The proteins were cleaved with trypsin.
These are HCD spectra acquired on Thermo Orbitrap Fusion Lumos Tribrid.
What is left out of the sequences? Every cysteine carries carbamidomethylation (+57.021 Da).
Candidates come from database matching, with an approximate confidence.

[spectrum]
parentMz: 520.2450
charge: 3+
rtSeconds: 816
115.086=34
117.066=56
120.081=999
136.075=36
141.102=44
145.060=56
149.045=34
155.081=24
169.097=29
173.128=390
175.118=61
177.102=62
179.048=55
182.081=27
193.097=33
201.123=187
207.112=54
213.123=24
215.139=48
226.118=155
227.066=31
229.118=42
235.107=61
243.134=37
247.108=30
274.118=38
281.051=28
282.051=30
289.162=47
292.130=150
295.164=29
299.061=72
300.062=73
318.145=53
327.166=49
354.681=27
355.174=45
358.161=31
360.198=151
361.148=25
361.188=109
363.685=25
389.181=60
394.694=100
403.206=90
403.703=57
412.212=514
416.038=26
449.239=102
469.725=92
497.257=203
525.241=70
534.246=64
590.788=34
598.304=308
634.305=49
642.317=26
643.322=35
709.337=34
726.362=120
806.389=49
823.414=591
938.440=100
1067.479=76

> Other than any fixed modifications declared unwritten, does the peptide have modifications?
None to report.

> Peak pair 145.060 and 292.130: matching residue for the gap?
The interval measures 147.070 and matches phenylalanine (F), residue mass 147.068.

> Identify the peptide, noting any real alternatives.
- SGFSLEDPQTHANR 0.99

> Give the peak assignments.
| m/z | ion |
|---|---|
| 175.118 | y1 |
| 289.162 | y2 |
| 360.198 | y3 |
| 497.257 | y4 |
| 598.304 | y5 |
| 726.362 | y6 |
| 363.685 | y6++ |
| 823.414 | y7 |
| 412.212 | y7++ |
| 938.440 | y8 |
| 469.725 | y8++ |
| 1067.479 | y9 |
| 534.246 | y9++ |
| 590.788 | y10++ |
| 634.305 | y11++ |
| 145.060 | b2 |
| 292.130 | b3 |
| 709.337 | y6-NH3 |
| 354.681 | y6-H2O++ |
| 355.174 | y6-NH3++ |
| 806.389 | y7-NH3 |
| 403.206 | y7-H2O++ |
| 403.703 | y7-NH3++ |
| 525.241 | y9-H2O++ |
| 274.118 | b3-H2O |
| 361.148 | b4-H2O |
| 117.066 | a2 |
| 173.128 | int. SL-CO |
| 201.123 | int. SL |
| 207.112 | int. FS-CO |
| 215.139 | int. LE-CO |
| 226.118 | int. PQ |
| 235.107 | int. FS |
| 243.134 | int. LE |
| 327.166 | int. PQT |
| 358.161 | int. LED |
| 120.081 | Imm-F |

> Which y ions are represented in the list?
y1, y2, y3, y4, y5, y6, y7, y8, y9, y10 and y11.

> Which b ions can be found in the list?
b2 and b3.